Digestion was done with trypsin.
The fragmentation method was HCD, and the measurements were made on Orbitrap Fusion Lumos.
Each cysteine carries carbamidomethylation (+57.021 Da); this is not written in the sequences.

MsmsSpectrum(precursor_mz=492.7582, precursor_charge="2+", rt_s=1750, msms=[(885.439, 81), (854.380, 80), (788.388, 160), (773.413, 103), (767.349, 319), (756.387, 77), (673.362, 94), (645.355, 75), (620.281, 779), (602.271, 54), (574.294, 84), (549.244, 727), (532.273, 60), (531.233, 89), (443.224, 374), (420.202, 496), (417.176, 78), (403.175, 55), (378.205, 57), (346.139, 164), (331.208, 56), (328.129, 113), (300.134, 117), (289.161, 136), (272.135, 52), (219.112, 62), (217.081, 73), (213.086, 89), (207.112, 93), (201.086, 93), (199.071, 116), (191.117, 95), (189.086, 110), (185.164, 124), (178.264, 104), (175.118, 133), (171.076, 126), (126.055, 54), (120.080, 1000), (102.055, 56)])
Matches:
1. VPDVQDGVR, 90%
PTMs: none | Chemical formula: C41H69N13O15 | Monoisotopic mass: 983.5036 Da | Bond coverage: 6 of 8 | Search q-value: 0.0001 | Protein: Plectin (PLEC, A0A8I5N612) | Neutral mass: 983.502 Da | Residues whose order the peaks leave open: Q5-D6, G7-V8
Assignments:
m/z 175.118: y1 +R
m/z 331.208: y3 +GV
m/z 574.294: y5 +QD
m/z 673.362: y6 +V
m/z 788.388: y7 +D
m/z 885.439: y8 +P
m/z 443.224: y8++
Probable second peptide in the scan: ESFAEMNR/2 at m/z 492.21, with b2 217.081, y2 289.161, y3 420.202, y4 549.244, y5 620.281, y6 767.349, y7 854.380